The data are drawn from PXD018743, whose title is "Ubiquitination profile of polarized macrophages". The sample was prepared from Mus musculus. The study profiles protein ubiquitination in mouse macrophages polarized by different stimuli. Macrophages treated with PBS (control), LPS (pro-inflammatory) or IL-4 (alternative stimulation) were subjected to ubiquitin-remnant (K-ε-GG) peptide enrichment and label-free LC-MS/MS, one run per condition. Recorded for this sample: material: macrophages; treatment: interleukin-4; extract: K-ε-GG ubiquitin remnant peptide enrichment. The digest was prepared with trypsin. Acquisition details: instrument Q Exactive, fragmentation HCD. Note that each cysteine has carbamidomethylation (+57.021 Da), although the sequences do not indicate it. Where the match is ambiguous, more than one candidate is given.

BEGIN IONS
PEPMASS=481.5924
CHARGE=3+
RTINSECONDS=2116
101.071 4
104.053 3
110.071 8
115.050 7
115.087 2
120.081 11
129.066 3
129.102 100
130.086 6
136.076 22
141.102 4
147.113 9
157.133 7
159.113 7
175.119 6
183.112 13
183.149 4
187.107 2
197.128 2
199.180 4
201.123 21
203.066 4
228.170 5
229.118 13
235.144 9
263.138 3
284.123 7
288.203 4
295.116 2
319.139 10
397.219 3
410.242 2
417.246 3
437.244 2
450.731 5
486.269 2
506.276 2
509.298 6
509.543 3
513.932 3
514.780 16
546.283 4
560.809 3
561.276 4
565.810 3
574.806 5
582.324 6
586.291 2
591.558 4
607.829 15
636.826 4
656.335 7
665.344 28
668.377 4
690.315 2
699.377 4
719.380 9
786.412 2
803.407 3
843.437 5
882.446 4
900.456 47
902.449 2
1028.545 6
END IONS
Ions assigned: y(2) 319.14, y(3) 561.28, y(4) 690.32, y(5) 803.41, y(6) 900.46, y(6)²⁺ 450.73, y(7) 1028.55, y(7)²⁺ 514.78, y(9)²⁺ 607.83, y(10)²⁺ 665.34, b(2) 229.12, y(6)-H2O 882.45, y(10)-H2O²⁺ 656.34, a(2) 201.12, int SV-CO 159.11, int SV 187.11, int DS 203.07, int VK 228.17, int PLEK[+114.0429] 582.32, int PLEK[+114.0429]H 719.38, imm H 110.07, imm Y 136.08
Possible identities:
1. LDSVKPLEK[+114.0429]HY - 99%
Molecular formula: C65H103N17O20; Calculated mass: 1441.7565 Da; Error: -0.8 ppm; Explained intensity: 47%